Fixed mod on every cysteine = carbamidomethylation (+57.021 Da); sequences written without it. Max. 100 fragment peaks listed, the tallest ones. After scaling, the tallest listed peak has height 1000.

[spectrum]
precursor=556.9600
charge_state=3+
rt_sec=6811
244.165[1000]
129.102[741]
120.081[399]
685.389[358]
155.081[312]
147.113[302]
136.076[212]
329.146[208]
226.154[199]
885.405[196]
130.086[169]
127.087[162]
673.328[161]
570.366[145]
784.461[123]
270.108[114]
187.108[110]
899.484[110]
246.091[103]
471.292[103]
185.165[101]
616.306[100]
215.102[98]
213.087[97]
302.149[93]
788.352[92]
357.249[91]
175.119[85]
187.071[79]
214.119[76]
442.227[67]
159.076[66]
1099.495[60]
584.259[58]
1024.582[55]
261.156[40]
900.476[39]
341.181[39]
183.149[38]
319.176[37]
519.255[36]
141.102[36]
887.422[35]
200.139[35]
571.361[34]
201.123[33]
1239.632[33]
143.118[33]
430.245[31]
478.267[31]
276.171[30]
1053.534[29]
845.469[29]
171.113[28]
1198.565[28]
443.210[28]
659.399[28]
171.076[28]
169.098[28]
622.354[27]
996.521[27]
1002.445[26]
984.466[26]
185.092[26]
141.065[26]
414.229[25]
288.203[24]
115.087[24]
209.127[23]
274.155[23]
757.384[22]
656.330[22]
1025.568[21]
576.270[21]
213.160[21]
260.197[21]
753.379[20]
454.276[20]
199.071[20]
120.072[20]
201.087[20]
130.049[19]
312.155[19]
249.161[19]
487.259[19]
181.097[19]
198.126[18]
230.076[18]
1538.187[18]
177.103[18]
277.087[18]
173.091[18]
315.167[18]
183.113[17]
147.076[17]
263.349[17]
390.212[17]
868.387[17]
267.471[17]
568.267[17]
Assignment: PGFKGEGPDVDVNLPK
Chance of being right: 99%
Modifications: none
Formula: C75H117N19O24
Calculated monoisotopic mass: 1667.8519 Da
Mass error: +3.8 ppm
Protein: Neuroblast differentiation-associated protein AHNAK (AHNAK, Q09666)
Taxon: Homo sapiens
Observed mass: 1667.858 Da
Order taken from the database: P1-G2
Matched peaks:
| m/z | ion |
|---|---|
| 120.081 | immonium F |
| 127.087 | a2 |
| 129.102 | y1-H2O |
| 130.086 | y1-NH3 |
| 147.113 | y1 |
| 155.081 | b2 |
| 159.076 | int GE-CO |
| 185.092 | int PD-CO |
| 187.071 | int GE |
| 187.108 | int DV-CO |
| 213.087 | int PD |
| 214.119 | int VN |
| 215.102 | int DV |
| 226.154 | y2-H2O |
| 244.165 | y2 |
| 270.108 | int GPD |
| 274.155 | a3 |
| 276.171 | int FK |
| 302.149 | b3 |
| 312.155 | int PDV |
| 315.167 | int KGE |
| 329.146 | int DVN |
| 357.249 | y3 |
| 390.212 | int GFKG |
| 430.245 | b4 |
| 442.227 | int DVNL |
| 443.210 | b9^2+ |
| 471.292 | y4 |
| 487.259 | b5 |
| 570.366 | y5 |
| 616.306 | b6 |
| 673.328 | b7 |
| 685.389 | y6 |
| 753.379 | b15-NH3^2+ |
| 784.461 | y7 |
| 868.387 | b9-NH3 |
| 885.405 | b9 |
| 899.484 | y8 |
| 984.466 | b10 |
| 996.521 | y9 |
| 1099.495 | b11 |
| 1198.565 | b12 |
| 1239.632 | y12 |

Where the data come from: organism=Homo sapiens. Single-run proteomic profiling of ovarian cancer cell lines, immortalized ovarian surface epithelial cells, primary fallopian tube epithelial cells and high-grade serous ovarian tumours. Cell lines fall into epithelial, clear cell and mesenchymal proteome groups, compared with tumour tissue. Experimental condition: material: cell line; strain: JHOS2. Fragmented using HCD.